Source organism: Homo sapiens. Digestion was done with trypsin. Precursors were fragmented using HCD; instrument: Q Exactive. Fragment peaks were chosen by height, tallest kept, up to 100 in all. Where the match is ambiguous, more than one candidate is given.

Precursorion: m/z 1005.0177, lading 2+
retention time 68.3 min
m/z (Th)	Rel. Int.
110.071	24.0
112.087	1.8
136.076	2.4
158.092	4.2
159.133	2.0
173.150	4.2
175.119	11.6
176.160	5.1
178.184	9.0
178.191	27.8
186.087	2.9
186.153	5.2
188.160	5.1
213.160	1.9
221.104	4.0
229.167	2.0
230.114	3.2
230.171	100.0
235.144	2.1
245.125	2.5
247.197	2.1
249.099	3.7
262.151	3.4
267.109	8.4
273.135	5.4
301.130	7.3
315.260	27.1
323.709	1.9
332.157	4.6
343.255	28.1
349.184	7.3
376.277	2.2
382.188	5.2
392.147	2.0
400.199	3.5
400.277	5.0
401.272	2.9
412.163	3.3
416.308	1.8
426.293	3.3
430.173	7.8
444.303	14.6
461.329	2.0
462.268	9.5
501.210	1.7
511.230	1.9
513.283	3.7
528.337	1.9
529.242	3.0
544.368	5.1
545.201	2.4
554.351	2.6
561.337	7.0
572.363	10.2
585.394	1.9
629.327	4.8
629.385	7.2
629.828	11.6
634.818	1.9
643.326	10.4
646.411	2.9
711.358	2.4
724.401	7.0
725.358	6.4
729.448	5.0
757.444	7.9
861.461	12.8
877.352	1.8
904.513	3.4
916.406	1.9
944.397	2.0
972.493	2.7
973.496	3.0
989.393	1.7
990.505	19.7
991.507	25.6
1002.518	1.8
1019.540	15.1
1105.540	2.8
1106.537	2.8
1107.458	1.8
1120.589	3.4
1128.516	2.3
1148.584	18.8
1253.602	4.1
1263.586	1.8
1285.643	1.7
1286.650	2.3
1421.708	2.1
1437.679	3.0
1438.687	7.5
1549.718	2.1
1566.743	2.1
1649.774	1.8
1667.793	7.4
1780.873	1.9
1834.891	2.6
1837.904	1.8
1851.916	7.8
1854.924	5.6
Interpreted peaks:
mz,ion
175.119,y1 +R
262.151,y2 +S
349.184,y3 +S
462.268,y4 +L
561.337,y5 +V
724.401,y6 +Y
861.461,y7 +H
990.505,y8 +E
1105.540,y9 +D
1437.679,y12 +GQF
343.255,b1 +(+229.16)-I
444.303,b2 +T
572.363,b3 +Q
629.385,b4 +G
757.444,b5 +Q
904.513,b6 +F
1019.540,b7 +D
1148.584,b8 +E
1285.643,b9 +H
643.326,b9++
158.092,y1-NH3
245.125,y2-NH3
332.157,y3-NH3
972.493,y8-H2O
1649.774,y14-NH3
426.293,b2-H2O
554.351,b3-H2O
1002.518,b7-NH3
634.818,b9-NH3++
315.260,a1
416.308,a2
544.368,a3
729.448,a5
1120.589,a8
186.087,internal-QG
213.160,internal-VL
230.114,internal-TQ
249.099,internal-EH-H2O
267.109,internal-EH
273.135,internal-HY-CO
301.130,internal-HY
392.147,internal-FDE
400.199,internal-HYV
412.163,internal-EHY-H2O
430.173,internal-EHY
513.283,internal-HYVL
529.242,internal-EHYV
545.201,internal-DEHY
110.071,immonium H
112.087,immonium R-NH3
136.076,immonium Y
230.171,cleaved tag
973.496,y8-H2O isotope
1106.537,y9 isotope
1286.650,b9 isotope
Possible peptides: {"(+229.16)-ITQGQFDEHYVLSSR": "near certain, 99%"}
Molecular formula: C86[13C]4H138N23[15N]O28
Precursor mass error: -0.4 ppm
Explained intensity: 69%
Organism: Homo sapiens
Precursor neutral mass: 2008.021 Da